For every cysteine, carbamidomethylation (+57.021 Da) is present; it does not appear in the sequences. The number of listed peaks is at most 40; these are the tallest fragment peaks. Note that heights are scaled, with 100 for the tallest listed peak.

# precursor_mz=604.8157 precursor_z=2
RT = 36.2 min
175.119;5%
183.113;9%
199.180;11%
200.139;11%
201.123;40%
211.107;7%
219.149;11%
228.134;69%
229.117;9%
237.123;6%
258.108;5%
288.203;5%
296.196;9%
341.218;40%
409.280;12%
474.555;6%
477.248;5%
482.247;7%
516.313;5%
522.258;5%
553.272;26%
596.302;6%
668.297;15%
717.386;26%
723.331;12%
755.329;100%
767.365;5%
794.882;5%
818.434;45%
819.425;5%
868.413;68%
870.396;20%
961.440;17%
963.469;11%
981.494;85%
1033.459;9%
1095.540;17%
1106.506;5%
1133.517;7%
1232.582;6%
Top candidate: INLLSDYQSR (prob. 99%)
Calculated mass: 1207.6197 Da
Precursor mass error: -2.4 ppm
Explained intensity: 67%
Backbone bonds with an ion: 8 of 9
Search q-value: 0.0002
Neutral mass: 1207.617 Da
Stretches of unproven order: Q8-S9
Annotated peaks: y1 (175.119), int LS-H2O (183.113), a2 (200.139), int LS (201.123), b2-NH3 (211.107), b2 (228.134), b3 (341.218), y8-H2O++ (482.247), y4 (553.272), prec-NH3++ (596.302), y5 (668.297), y6 (755.329), b7 (819.425), y7 (868.413), y8 (981.494), y9 (1095.540)

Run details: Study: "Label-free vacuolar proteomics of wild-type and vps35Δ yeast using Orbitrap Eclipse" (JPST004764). The sample originates from Saccharomyces cerevisiae. Proteolytic enzyme: trypsin. Instrument = Orbitrap Eclipse; fragmentation = HCD.